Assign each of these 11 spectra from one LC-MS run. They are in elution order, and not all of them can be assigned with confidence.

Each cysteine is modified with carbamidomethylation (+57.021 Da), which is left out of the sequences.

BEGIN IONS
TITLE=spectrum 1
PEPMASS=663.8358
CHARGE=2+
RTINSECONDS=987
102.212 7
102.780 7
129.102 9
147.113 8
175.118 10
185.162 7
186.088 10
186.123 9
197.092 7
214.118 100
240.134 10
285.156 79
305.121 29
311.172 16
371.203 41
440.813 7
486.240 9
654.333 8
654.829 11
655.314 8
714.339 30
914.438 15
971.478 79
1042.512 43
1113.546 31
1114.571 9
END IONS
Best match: VNAAGSIDEVHSK
Reliability: good, 95%
Mods: none
Intensity explained: 79%
Bonds covered: 6 of 12
From protein: Thymidylate kinase (PSYICH_LOCUS10325, A0A9P0D4I4)
Protein positions: 179-191
Stretches of unproven order: V1-N2, G5-I7, D8-V10, H11-S12
Fragment annotation:
ion	m/z
y1	147.113
y3	371.203
y6	714.339
y9	971.478
y9^2	486.240
y10	1042.512
y11	1113.546
b2	214.118
b3	285.156
y1-H2O	129.102
b2-NH3	197.092
a2	186.123
p-H2O^2	654.829
p-NH3^2	655.314
int NA	186.088

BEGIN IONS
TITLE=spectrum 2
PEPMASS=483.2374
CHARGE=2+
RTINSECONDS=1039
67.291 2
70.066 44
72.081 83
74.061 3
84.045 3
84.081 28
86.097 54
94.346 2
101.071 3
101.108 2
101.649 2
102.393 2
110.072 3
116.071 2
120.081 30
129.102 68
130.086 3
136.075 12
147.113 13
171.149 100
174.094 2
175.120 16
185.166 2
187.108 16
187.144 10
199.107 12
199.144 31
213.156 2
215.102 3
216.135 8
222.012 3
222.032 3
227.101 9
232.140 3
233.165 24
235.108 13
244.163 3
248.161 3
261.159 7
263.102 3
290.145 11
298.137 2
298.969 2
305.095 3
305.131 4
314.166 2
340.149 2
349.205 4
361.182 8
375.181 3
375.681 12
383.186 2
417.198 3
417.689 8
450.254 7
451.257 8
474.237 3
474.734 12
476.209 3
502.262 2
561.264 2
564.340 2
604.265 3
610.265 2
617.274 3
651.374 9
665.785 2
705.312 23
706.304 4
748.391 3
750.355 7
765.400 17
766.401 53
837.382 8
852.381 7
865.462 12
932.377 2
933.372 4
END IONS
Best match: IFTQDEGR
Reliability: good, 95%
Mods: none
Intensity explained: 22%
Bonds covered: 7 of 7
From protein: Phospholipase A-2-activating protein (PSYICH_LOCUS15306, A0A9P0DDT2)
Protein positions: 300-307
Stretches of unproven order: none
Fragment annotation:
ion	m/z
y1	175.120
y2	232.140
y3	361.182
y4	476.209
y5	604.265
y6	705.312
y7	852.381
b2	261.159
y7-H2O^2	417.689
a2	233.165
imm T	74.061
imm E-H2O	84.045
imm L/I	86.097
imm Q	101.071
imm F	120.081

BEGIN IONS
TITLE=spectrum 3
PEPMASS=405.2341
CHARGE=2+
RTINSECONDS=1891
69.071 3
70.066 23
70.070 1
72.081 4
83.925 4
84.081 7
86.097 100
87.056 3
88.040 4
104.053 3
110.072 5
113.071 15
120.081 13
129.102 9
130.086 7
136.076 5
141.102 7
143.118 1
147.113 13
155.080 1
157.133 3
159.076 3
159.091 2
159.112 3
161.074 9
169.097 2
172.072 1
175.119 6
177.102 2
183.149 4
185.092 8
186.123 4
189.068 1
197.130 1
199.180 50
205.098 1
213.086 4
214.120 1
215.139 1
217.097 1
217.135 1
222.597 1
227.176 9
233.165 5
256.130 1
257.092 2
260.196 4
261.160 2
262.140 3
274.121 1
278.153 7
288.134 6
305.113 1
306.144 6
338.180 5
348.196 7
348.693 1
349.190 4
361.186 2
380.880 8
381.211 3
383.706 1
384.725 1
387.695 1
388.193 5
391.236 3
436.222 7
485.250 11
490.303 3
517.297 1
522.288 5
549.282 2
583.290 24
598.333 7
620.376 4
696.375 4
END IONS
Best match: IIFSAMK
Reliability: good, 95%
Mods: none
Intensity explained: 57%
Bonds covered: 6 of 6
From protein: Trimeric intracellular cation channel type 1B.1 (PSYICH_LOCUS58, A0A9P0CDR7)
Protein positions: 115-121
Stretches of unproven order: none
Fragment annotation:
ion	m/z
y1	147.113
y2	278.153
y3	349.190
y4	436.222
y5	583.290
y6	696.375
y6^2	348.693
b2	227.176
y1-H2O	129.102
y1-NH3	130.086
a2	199.180
int SA	159.076
int IF-CO	233.165
int IF	261.160
int FSA-H2O	288.134
int FSA	306.144
imm K-NH3	84.081
imm L/I	86.097
imm M	104.053
imm F	120.081

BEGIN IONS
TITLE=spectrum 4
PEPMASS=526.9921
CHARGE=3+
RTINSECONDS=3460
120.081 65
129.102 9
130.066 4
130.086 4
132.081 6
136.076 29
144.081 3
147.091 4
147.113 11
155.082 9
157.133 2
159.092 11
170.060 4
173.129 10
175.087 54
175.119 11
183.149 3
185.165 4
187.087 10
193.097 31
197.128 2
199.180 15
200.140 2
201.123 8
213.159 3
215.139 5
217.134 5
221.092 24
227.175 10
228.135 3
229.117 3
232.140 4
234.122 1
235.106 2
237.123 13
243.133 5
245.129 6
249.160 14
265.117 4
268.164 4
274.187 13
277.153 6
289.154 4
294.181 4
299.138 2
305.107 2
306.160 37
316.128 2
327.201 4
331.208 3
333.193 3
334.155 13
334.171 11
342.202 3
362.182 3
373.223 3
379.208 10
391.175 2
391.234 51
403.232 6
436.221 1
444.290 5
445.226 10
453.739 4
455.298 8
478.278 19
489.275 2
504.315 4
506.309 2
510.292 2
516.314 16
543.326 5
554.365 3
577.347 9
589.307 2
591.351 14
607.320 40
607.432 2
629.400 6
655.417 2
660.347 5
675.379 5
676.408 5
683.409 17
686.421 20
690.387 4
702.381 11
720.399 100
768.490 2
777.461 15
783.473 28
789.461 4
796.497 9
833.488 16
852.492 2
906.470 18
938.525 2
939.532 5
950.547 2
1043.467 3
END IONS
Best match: not identified
A peptide near this m/z would explain some peaks: GYILEVFGR [z=2] - y1 175.119, b2 221.092, y2 232.140, y3 379.208, y4 478.278, y5 607.320, y6 720.399, y7 833.488

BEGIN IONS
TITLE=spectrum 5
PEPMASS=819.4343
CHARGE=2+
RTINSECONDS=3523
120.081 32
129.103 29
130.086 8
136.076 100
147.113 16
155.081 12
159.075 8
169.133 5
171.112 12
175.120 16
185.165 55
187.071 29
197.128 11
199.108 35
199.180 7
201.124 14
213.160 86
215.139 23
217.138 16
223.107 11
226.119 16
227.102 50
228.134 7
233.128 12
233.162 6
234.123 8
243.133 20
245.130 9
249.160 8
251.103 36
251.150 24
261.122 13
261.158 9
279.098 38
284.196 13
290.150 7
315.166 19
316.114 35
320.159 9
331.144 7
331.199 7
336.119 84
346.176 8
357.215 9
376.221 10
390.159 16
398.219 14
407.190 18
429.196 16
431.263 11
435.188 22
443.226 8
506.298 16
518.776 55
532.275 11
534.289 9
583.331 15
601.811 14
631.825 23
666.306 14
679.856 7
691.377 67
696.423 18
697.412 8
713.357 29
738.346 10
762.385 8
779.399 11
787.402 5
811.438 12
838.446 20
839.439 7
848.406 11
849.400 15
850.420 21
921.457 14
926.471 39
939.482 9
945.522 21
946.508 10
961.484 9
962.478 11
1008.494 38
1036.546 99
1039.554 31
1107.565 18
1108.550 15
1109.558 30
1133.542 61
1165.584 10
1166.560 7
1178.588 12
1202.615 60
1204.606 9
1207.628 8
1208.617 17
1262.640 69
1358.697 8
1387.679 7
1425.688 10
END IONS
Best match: VLYPEPTFPYGNLK
Reliability: firm, 99%
Mods: none
Intensity explained: 36%
Bonds covered: 9 of 13
From protein: Cytochrome P450 (PSYICH_LOCUS5224, A0A9P0CP50)
Protein positions: 33-46
Stretches of unproven order: V1-L2, P9-Y10, G11-L13
Fragment annotation:
ion	m/z
y1	147.113
y4	431.263
y6	691.377
y7	838.446
y8	939.482
y9	1036.546
y9^2	518.776
y10	1165.584
y11	1262.640
y11^2	631.825
y12	1425.688
y12^2	713.357
b2	213.160
b3	376.221
y1-H2O	129.103
y1-NH3	130.086
y3-NH3	357.215
a2	185.165
int PTF	346.176
int PTFP	443.226
imm F	120.081
imm Y	136.076

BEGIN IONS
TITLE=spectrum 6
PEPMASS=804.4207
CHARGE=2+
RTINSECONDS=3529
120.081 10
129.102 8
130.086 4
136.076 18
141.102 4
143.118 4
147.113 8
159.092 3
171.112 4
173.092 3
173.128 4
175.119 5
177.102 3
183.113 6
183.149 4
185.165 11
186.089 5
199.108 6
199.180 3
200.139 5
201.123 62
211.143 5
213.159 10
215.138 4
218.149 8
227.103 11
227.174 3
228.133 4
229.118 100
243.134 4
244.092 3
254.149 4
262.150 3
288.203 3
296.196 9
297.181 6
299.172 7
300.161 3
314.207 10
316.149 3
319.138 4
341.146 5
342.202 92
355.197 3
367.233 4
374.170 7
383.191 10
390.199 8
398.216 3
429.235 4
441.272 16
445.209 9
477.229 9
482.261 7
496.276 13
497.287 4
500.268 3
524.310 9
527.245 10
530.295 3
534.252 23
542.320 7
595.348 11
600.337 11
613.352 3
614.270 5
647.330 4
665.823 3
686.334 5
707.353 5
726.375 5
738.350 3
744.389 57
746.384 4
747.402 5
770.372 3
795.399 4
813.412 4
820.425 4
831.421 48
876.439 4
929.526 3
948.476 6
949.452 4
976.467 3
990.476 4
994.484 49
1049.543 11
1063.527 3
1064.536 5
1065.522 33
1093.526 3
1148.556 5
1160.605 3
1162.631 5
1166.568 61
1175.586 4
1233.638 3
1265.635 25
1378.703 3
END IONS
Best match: no reliable match

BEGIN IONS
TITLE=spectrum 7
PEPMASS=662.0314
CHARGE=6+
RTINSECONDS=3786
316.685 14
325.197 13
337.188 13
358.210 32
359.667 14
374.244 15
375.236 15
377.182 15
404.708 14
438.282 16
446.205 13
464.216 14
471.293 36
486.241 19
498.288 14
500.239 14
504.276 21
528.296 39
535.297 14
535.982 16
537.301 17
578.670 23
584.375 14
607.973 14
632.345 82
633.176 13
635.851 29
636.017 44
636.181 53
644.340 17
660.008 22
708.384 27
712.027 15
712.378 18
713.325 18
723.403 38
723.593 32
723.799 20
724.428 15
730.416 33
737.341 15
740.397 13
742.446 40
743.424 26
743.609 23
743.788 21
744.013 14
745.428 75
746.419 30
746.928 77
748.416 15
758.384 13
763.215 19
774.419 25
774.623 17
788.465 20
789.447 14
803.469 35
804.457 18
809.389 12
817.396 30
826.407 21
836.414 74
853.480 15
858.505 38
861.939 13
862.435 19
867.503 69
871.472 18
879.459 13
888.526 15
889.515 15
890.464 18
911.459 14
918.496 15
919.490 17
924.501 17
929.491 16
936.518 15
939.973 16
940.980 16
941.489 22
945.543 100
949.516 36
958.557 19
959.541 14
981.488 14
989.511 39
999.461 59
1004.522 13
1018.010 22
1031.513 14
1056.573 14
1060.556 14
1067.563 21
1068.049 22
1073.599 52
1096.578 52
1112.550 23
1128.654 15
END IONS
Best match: no confident match

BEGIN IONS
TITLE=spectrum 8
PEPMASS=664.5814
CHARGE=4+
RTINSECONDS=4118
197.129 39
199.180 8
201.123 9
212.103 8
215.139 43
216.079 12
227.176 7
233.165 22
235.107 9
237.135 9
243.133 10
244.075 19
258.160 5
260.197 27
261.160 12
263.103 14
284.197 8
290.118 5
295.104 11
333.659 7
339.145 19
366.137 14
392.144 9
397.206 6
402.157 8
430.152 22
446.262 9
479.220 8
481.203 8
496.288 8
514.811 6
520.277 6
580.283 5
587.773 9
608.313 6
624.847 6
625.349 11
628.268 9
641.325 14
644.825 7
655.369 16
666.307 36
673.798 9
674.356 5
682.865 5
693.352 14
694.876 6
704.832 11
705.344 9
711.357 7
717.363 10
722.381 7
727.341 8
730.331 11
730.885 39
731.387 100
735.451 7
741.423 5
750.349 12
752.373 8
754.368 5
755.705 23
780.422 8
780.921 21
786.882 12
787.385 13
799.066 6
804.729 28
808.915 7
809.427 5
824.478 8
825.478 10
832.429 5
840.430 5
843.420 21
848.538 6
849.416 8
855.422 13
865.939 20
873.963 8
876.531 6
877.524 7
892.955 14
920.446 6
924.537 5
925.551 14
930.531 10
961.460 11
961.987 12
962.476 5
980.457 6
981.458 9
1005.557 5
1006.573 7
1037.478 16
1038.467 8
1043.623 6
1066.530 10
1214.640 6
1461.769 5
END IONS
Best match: unidentified

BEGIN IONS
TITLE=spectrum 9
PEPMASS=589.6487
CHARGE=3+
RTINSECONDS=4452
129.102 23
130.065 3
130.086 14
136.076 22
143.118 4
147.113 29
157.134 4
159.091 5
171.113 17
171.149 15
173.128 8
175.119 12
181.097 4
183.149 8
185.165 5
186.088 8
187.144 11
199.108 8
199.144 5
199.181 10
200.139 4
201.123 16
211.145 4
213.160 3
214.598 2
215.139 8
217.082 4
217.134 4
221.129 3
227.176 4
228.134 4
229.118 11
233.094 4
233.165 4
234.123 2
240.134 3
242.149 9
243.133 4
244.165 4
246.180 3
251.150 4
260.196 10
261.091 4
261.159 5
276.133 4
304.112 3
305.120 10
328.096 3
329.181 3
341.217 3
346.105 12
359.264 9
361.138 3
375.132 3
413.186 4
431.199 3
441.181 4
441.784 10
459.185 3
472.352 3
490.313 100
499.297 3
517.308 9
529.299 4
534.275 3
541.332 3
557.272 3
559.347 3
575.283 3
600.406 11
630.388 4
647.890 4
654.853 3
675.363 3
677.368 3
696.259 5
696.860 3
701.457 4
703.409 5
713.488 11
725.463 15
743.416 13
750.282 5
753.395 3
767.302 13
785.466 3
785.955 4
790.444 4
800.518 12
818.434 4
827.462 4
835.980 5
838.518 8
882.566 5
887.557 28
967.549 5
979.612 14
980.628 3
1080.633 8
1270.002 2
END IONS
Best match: MENYSAALSSLQIVLK
Reliability: firm, 99%
Mods: none
Intensity explained: 28%
Bonds covered: 12 of 15
From protein: peptidylprolyl isomerase (PSYICH_LOCUS11011, A0A9P0CYU1)
Protein positions: 280-295
Stretches of unproven order: M1-E2, Y4-A6
Fragment annotation:
ion	m/z
y1	147.113
y2	260.196
y3	359.264
y4	472.352
y5	600.406
y6	713.488
y7	800.518
y8	887.557
b2	261.091
b3	375.132
b6	696.259
b7	767.302
y1-H2O	129.102
y1-NH3	130.086
b7-NH3	750.282
a2	233.094
int SLQ	329.181
int QIV	341.217
imm Y	136.076

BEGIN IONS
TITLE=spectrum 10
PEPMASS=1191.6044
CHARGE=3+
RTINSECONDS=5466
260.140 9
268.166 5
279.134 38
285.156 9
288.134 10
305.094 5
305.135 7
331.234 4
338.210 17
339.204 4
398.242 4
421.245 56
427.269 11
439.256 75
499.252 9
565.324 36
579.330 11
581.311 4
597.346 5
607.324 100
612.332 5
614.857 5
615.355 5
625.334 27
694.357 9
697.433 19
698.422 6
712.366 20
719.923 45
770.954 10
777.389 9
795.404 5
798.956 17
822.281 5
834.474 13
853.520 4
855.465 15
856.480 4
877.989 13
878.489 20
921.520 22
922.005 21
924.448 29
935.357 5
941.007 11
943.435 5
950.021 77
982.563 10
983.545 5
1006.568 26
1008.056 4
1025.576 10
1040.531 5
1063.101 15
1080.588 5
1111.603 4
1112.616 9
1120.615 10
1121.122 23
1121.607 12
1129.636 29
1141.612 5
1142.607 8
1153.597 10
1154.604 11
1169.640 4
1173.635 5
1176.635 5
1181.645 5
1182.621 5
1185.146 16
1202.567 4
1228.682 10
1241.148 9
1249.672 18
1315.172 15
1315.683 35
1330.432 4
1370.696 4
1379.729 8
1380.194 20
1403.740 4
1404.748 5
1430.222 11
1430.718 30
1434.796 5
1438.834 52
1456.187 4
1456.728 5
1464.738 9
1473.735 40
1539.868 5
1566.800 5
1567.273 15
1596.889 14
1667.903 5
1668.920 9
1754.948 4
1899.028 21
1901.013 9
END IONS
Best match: unidentified

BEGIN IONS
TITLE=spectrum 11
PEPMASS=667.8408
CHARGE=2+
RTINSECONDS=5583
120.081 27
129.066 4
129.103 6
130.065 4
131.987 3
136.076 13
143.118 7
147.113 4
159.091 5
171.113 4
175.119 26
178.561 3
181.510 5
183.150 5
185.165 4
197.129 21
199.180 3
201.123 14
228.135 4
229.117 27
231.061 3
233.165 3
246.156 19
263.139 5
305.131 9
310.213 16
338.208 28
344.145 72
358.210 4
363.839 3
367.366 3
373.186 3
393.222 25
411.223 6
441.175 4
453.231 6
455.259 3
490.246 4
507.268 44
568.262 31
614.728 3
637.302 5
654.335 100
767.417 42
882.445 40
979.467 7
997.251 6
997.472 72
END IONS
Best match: unidentified

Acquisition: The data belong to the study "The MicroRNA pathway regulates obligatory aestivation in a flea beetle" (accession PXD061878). The sample is from Psylliodes chrysocephalus. Experimental condition: material: whole body, adult females (pool of 4). The peptides come from proteins digested with trypsin. Fragmentation by HCD; spectra measured on Q Exactive.